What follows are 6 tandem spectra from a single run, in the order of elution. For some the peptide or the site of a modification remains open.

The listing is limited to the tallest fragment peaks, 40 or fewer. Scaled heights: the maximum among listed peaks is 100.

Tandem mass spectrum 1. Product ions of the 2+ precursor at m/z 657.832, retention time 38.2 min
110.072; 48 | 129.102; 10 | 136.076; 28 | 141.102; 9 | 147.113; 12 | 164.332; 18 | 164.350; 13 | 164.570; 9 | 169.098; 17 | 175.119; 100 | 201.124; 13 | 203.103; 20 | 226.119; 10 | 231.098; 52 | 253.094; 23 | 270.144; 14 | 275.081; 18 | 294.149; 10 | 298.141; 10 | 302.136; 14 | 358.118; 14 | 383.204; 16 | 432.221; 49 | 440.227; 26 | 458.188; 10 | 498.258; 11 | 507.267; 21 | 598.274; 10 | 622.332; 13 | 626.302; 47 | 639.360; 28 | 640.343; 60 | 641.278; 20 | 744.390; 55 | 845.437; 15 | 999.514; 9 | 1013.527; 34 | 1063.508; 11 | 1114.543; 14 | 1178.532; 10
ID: TEAPATPAAQETK
P(correct): 85%
Matched intensity: 29%
Residues whose order the peaks leave open: T1-E2, P4-A5, P7-T12
Fragment assignments: 129.102: y1-H2O; 147.113: y1; 203.103: a2; 231.098: b2; 270.144: internal-PAT; 298.141: internal-EAP; 302.136: b3; 498.258: y10-H2O 2+; 507.267: y10 2+; 744.390: y7; 845.437: y8; 1013.527: y10

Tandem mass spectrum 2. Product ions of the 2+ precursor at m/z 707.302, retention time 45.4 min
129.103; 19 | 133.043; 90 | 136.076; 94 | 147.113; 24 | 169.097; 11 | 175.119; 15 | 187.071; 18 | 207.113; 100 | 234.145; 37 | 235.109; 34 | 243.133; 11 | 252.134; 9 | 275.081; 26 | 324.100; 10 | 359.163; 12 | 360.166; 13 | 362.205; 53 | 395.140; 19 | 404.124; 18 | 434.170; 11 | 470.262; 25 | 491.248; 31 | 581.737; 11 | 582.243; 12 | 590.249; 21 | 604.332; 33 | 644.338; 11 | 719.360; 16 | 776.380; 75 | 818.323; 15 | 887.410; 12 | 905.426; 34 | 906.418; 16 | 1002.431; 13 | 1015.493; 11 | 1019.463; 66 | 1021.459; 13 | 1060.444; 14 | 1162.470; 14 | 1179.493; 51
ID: AYC[+57.0215]NEGDIEGASK
P(correct): 99%
Matched intensity: 82%
Residues whose order the peaks leave open: A1-Y2, G10-A11
Fragment assignments: 129.103: y1-H2O; 133.043: immonium C(cam); 136.076: immonium Y; 147.113: y1; 187.071: internal-EG; 207.113: a2; 234.145: y2; 235.109: b2; 243.133: internal-IE; 275.081: internal-C[+57.0215]N; 324.100: internal-YC[+57.0215]; 362.205: y4; 395.140: b3; 404.124: internal-C[+57.0215]NE; 491.248: y5; 581.737: y11-NH3 2+; 582.243: y11-NH3 2+ isotope; 590.249: y11 2+; 604.332: y6; 719.360: y7; 776.380: y8; 887.410: y9-H2O; 905.426: y9; 1019.463: y10; 1179.493: y11

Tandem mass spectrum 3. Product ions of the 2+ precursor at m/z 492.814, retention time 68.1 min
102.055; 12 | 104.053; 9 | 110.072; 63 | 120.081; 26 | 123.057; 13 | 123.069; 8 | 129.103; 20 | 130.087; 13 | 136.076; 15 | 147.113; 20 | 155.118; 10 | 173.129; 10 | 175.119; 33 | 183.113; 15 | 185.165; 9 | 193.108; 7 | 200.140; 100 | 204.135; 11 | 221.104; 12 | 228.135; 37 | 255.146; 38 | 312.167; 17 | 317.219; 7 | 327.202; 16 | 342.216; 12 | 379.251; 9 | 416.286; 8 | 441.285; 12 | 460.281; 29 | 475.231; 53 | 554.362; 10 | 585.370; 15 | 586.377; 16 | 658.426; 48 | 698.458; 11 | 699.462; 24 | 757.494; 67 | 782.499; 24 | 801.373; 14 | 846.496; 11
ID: NLVGK[+57.0215]VIGK
P(correct): 75%
Fragment assignments: 129.103: y1-H2O; 130.087: y1-NH3; 147.113: y1; 200.140: a2; 204.135: y2; 228.135: b2; 317.219: y3; 327.202: b3; 342.216: internal-VGK[+57.0215]; 379.251: y7 2+; 416.286: y4; 441.285: internal-VGK[+57.0215]V; 658.426: y6; 757.494: y7

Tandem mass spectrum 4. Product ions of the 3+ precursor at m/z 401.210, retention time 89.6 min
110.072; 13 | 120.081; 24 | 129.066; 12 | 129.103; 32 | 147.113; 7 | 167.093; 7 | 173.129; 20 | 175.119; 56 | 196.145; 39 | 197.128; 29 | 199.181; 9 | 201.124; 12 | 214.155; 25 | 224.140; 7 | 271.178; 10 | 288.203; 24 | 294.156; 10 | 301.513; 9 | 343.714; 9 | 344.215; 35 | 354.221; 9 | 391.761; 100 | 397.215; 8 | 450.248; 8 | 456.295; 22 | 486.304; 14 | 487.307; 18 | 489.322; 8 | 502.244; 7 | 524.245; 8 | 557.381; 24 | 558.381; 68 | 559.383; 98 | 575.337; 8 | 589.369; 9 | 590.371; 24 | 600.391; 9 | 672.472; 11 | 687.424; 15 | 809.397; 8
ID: VVH[+57.0215]IMDFQR
P(correct): 35%
Fragment assignments: 110.072: immonium H; 120.081: immonium F; 175.119: y1; 450.248: y3; 502.244: y7 2+; 809.397: y6

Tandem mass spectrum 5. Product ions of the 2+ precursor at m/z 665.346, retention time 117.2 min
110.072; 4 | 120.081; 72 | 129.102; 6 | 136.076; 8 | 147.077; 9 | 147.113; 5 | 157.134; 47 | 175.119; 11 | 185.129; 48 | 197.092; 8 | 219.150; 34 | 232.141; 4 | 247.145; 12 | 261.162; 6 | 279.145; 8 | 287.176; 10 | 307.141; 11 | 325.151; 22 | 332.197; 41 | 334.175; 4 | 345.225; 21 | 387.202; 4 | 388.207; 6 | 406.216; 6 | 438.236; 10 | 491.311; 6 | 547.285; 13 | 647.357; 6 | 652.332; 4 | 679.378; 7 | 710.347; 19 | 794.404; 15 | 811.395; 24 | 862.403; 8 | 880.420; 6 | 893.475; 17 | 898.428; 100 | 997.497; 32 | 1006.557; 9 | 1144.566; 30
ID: AIFVSTYSDLGR picked at isotope +1
P(correct): 99%
Matched intensity: 75%
Residues whose order the peaks leave open: A1-I2, S8-D9
Fragment assignments: 120.081: immonium F; 136.076: immonium Y; 157.134: a2; 175.119: y1; 185.129: b2; 219.150: internal-FV-CO; 232.141: y2; 247.145: internal-FV; 261.162: internal-IF; 332.197: b3; 334.175: internal-FVS; 345.225: y3; 547.285: y5; 710.347: y6; 811.395: y7; 880.420: y8-H2O; 898.428: y8; 997.497: y9; 1144.566: y10

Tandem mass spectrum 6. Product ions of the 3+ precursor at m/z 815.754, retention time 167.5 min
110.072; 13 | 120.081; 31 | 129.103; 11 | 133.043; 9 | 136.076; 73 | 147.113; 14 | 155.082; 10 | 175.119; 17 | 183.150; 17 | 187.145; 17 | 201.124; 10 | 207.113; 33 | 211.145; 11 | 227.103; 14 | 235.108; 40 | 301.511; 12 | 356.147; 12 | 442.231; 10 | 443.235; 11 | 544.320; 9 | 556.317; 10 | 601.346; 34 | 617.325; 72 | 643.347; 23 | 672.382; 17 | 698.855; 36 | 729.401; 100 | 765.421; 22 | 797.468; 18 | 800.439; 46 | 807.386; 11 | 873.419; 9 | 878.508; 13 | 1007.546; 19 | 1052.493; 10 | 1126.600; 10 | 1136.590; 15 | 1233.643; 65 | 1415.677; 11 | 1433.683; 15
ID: FEGPLVGAGASQFDGPLAGAGGAGALR picked at isotope +2
P(correct): 90%
Matched intensity: 33%
Residues whose order the peaks leave open: F1-V6, G7-G15, P16-L17, G22-L26
Fragment assignments: 120.081: immonium F; 175.119: y1; 544.320: y6; 601.346: y7; 643.347: b6; 672.382: y8; 729.401: y9; 800.439: y10; 1415.677: b15-H2O; 1433.683: b15

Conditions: Experimental condition: organism: Gallus gallus; fraction: high-pH fraction 7. The protease used was trypsin. Instrument and fragmentation method: Q Exactive, HCD.